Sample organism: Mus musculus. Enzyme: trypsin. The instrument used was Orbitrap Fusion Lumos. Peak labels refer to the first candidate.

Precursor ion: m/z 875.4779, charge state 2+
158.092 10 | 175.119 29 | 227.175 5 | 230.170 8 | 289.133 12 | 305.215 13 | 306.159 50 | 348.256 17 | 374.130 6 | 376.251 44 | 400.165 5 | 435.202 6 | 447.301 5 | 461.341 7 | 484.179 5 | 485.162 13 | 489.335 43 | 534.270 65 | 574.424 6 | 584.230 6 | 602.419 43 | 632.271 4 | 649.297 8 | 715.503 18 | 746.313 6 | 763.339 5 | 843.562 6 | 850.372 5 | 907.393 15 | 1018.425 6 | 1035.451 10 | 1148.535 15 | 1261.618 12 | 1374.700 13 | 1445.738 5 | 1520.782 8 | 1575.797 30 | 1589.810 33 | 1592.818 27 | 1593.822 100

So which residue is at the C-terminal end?
R, that is, arginine.

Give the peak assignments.
- 175.12: y1
- 306.16: y2
- 435.20: y3
- 534.27: y4
- 649.30: y5
- 763.34: y6
- 850.37: y7
- 907.39: y8
- 1035.45: y9
- 1148.54: y10
- 1261.62: y11
- 1374.70: y12
- 376.25: b1
- 489.34: b2
- 602.42: b3
- 715.50: b4
- 843.56: b5
- 158.09: y1-17
- 289.13: y2-17
- 632.27: y5-17
- 746.31: y6-17
- 1018.43: y9-17
- 348.26: a1
- 461.34: a2
- 574.42: a3
- 227.18: internal LL
- 374.13: internal GSND
- 305.22: intact tag

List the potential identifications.
(tmtpro)-ALLIQGSNDVEMR - 99%

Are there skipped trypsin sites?
Missed sites: 0.

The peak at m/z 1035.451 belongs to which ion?
Assignment for m/z 1035.451: y9, i.e. the last 9 residues (QGSNDVEMR), charge 1+.

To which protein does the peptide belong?
Collagen alpha-1(II) chain (Col2a1, P28481), residues 1410 to 1422.

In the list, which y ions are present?
y1, y2, y3, y4, y5, y6, y7, y8, y9, y10, y11 and y12.